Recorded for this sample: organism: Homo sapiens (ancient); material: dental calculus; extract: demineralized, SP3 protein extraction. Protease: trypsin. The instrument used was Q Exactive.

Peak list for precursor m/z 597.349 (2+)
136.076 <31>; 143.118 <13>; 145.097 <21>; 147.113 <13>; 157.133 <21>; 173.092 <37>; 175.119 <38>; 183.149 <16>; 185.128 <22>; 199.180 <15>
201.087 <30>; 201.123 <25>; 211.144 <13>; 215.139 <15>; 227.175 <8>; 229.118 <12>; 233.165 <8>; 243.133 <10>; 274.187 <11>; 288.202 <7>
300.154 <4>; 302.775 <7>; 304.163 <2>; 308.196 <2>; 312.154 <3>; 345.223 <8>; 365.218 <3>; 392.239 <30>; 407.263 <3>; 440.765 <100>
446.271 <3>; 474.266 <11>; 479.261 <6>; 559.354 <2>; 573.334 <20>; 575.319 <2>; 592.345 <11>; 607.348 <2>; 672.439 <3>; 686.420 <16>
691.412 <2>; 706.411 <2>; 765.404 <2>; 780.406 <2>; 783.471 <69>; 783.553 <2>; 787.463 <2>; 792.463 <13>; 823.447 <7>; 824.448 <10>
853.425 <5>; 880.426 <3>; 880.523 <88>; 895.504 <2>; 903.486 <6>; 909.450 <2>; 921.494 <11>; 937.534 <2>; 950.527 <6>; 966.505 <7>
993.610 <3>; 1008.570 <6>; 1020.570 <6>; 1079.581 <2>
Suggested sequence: EALPPLVEAVR
Est. probability: 99%
Formula: C54H92N14O16
Theoretical neutral mass: 1192.6816 Da
Share of listed intensity explained: 67%
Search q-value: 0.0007
Measured neutral mass: 1192.683 Da
Order not fixed by the main ion series: E1-A2
Marked peaks: 440.765 is y8++, 880.523 is y8, 783.471 is y7, 175.119 is y1, 173.092 is a2, 201.087 is b2, 392.239 is y7++, 201.123 is internal VE-CO, 185.128 is internal AL, 157.133 is internal AL-CO, 573.334 is y5, 686.420 is y6, 183.149 is internal LP-CO, 211.144 is internal LP, 229.118 is internal VE, 474.266 is y4, 274.187 is y2, 345.223 is y3, 300.154 is internal VEA, 993.610 is y9, 407.263 is internal PPLV, 308.196 is internal LPP, 607.348 is internal PPLVEA